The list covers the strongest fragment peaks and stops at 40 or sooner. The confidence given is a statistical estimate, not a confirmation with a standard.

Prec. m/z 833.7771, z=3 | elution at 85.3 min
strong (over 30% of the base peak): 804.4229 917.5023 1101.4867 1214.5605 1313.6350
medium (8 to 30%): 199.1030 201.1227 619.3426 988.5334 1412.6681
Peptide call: DIASYLHDADIVVVAIGQPEFVK
Reliability: fairly high
Mods: none; Chemical formula: C115H179N27O35; Error: +1.5 ppm; Share of listed intensity explained: 91%; Source protein: C-1-tetrahydrofolate synthase, cytoplasmic (ADE3, P07245); Stretches of unproven order: D1-D10, G17-Q18, P19-K23
Labelled peaks:
mz,ion
201.12,a2
619.34,y5
804.42,y7
917.50,y8
988.53,y9
1101.49,b10
1214.56,b11
1313.64,b12

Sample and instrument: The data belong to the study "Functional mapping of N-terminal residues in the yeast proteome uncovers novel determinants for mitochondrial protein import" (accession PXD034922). The sample under study is from Saccharomyces cerevisiae. Experimental condition: strain: BY4741; material: cells; genotype: MAK3-protein A tagged; treatment: bait Mak3p (NatC); extract: IgG affinity purification of translating ribosomes (sel-TRAP). Proteins were subjected to digestion with trypsin. These are HCD spectra acquired on Q Exactive.